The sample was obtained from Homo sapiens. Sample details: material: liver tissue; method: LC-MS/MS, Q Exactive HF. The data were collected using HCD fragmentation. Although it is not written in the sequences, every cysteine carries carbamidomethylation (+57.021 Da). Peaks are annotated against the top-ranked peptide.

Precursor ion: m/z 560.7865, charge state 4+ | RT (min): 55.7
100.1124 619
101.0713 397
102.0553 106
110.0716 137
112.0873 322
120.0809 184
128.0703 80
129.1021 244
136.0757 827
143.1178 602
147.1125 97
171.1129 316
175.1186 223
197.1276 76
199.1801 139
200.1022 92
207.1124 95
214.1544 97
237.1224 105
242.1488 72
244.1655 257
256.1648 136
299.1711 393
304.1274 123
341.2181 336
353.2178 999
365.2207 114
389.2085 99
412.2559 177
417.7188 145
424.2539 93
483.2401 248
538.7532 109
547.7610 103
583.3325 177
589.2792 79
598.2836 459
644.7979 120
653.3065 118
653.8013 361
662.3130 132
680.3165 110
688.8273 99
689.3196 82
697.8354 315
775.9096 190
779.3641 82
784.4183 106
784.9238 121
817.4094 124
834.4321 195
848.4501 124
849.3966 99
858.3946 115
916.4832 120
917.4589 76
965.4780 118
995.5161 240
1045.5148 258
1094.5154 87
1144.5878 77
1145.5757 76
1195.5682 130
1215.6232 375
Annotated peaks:
101.0713,imm(Q)
102.0553,imm(E)
110.0716,imm(H)
112.0873,imm(R-NH3)
136.0757,imm(Y)
143.1178,a2
171.1129,b2
200.1022,internal AQ
214.1544,internal LQ-CO
242.1488,internal LQ
299.1711,b3
389.2085,y7^2
412.2559,b4
417.7188,y8^2
483.2401,y9^2
538.7532,y10-H2O^2
547.7610,y10^2
583.3325,y5
589.2792,y11-H2O^2
598.2836,y11^2
653.3065,y12-H2O^2
653.8013,y12-NH3^2
662.3130,y12^2
688.8273,y13-H2O^2
689.3196,y13-NH3^2
697.8354,y13^2
779.3641,y14^2
817.4094,y8-NH3
834.4321,y8
849.3966,y16-H2O^2
858.3946,y16^2
965.4780,y9
1094.5154,y10
1195.5682,y11
Ranked matches:
1. GLQIIGTYAQTEMGHGTHLRG, 0.99
PTMs: none
Elemental formula: C96H154N30O30S
Backbone bonds with an ion: 13 of 20
From protein: Peroxisomal acyl-coenzyme A oxidase 1 (ACOX1, Q15067)
Position in protein: 129-149
Taxon: Homo sapiens
Measured neutral mass: 2239.117 Da
Stretches of unproven order: G1-L2, G6-T7, H15-G16, T17-G21